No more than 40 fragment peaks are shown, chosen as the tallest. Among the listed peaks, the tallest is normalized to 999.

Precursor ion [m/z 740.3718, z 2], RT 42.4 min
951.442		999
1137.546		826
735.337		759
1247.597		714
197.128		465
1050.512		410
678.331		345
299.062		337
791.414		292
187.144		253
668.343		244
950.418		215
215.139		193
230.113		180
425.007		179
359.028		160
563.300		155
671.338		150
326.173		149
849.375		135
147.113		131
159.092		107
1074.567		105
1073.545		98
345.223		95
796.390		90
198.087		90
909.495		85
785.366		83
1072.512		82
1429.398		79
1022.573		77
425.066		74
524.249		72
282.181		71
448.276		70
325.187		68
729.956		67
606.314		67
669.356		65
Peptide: LTQSVC[+57.0215]LDDTTVK (prob. 99%)
Mods: carbamidomethylation on C6
Explained intensity: 59%
Bonds covered: 9 of 12
Measured neutral mass: 1478.729 Da
Cleavage: one end was not made by the enzyme
Stretches of unproven order: L1-T2, T10-V12
Assigned peaks: y8+ 951.442, y10+ 1137.546, y11-H2O+ 1247.597, b2-H2O+ 197.128, y9+ 1050.512, y6+ 678.331, y7+ 791.414, a2+ 187.144, b2+ 215.139, internal-TQ 230.113, y5+ 563.300, b3-NH3+ 326.173, y1+ 147.113, y4+ 448.276, b3-H2O+ 325.187

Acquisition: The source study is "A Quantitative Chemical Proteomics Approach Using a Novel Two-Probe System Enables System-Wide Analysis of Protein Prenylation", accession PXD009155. Species listed for the study: Homo sapiens and Mus musculus. The digestion used trypsin. Data were collected on Q Exactive.